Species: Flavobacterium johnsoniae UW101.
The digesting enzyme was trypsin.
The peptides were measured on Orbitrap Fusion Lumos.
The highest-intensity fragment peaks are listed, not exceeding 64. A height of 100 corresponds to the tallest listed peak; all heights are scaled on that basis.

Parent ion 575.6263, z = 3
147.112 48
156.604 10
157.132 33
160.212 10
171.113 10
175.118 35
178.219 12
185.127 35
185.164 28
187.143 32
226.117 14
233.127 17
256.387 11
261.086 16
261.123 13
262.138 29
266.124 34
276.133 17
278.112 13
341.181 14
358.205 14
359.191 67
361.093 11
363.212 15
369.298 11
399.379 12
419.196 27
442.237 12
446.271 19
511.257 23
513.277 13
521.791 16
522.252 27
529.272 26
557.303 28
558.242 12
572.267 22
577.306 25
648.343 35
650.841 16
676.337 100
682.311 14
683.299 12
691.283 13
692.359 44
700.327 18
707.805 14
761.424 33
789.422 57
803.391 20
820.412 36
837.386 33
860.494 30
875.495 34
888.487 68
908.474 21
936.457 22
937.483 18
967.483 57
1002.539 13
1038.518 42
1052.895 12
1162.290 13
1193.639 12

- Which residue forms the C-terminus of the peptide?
  Lysine, i.e. K.

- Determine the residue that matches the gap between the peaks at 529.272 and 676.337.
  They sit 147.065 apart, and that matches phenylalanine (F) (residue mass 147.068).

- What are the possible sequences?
  RADVSFLVHQFYDK
Confidence: almost certain, 99%

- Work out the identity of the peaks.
  147.112 (y1) | 262.138 (y2) | 419.196 (y6^2) | 442.237 (b4) | 511.257 (b5-18) | 513.277 (b9^2) | 529.272 (b5) | 572.267 (y4) | 577.306 (b10^2) | 648.343 (a6) | 650.841 (b11^2) | 676.337 (b6) | 682.311 (y5-18) | 683.299 (y5-17) | 700.327 (y5) | 761.424 (a7) | 789.422 (b7) | 837.386 (y6) | 860.494 (a8) | 888.487 (b8) | 936.457 (y7)

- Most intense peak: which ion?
  Identity of m/z 676.337: b6 - the first 6 residues (RADVSF), charge 1+.